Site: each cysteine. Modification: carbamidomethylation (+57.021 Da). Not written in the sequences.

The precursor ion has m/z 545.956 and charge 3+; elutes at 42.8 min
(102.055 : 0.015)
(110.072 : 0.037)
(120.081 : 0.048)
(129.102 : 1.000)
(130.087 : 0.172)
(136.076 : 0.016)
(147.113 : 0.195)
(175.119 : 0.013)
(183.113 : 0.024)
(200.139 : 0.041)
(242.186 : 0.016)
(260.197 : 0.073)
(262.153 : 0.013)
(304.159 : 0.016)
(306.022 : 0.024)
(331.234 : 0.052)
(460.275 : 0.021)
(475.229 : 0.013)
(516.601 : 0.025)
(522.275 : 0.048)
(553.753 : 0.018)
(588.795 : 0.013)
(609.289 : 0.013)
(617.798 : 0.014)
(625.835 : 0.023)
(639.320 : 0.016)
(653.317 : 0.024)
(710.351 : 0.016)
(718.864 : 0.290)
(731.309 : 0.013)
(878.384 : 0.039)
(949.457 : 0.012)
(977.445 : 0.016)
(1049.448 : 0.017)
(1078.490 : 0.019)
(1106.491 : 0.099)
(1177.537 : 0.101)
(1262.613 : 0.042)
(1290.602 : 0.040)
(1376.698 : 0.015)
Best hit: AKGELCRDFVEALK
Est. probability: 90%
Modifications: only the fixed ones | Molecular formula: C71H118N20O22S | Explained intensity: 77% | Bond coverage: 7 of 13 | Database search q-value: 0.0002 | Protein match: Probable D-lactate dehydrogenase, mitochondrial (LDHD, Q86WU2) | Position in protein: 23-36 | Organism: Homo sapiens | Residues whose order the peaks leave open: G3-E4, L5-V10
Peak assignments: E immonium = 102.06, b3-H2O++ = 120.08, y1-H2O+ = 129.10, y1-NH3+ = 130.09, y1+ = 147.11, b2-NH3+ = 183.11, b2+ = 200.14, y2-H2O+ = 242.19, y2+ = 260.20, y3+ = 331.23, y4+ = 460.28, y13+++ = 522.28, b10++ = 588.80, y10++ = 625.84, b11++ = 653.32, y12-NH3++ = 710.35, y12++ = 718.86

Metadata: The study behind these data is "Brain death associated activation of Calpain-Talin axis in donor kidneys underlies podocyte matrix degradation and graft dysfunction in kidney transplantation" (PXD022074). Material from Homo sapiens was analysed. Experimental condition: run type: fraction series; material: kidney cortex biopsy, pooled; fraction: gel slice 14. Digested with trypsin. The experiment used Q Exactive HF as its mass spectrometer.